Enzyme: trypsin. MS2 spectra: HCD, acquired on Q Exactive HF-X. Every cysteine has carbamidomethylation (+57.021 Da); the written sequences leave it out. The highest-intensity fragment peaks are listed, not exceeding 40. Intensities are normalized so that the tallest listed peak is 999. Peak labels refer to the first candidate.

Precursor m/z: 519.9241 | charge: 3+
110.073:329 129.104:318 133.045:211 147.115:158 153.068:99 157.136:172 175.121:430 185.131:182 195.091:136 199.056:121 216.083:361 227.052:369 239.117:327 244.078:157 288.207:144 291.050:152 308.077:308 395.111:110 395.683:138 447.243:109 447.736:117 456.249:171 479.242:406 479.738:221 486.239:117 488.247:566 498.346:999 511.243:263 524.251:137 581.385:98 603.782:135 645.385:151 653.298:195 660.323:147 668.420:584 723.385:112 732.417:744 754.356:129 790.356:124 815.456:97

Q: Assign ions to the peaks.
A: 175.121 -> y1; 524.251 -> y4; 653.298 -> y5; 790.356 -> y6; 395.683 -> y6 2+; 603.782 -> y10 2+; 660.323 -> y11 2+; 486.239 -> y12 3+; 239.117 -> b2; 110.073 -> imm H

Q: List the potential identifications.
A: THLSSELHEAYDR
How sure: 0.99
Probable co-eluting peptide: CM(+15.99)SM(+15.99)PLIR (2+, m/z 520.25): 288.207 -> y2; 308.077 -> b2; 395.111 -> b3; 498.346 -> y4; 645.385 -> y5; 732.417 -> y6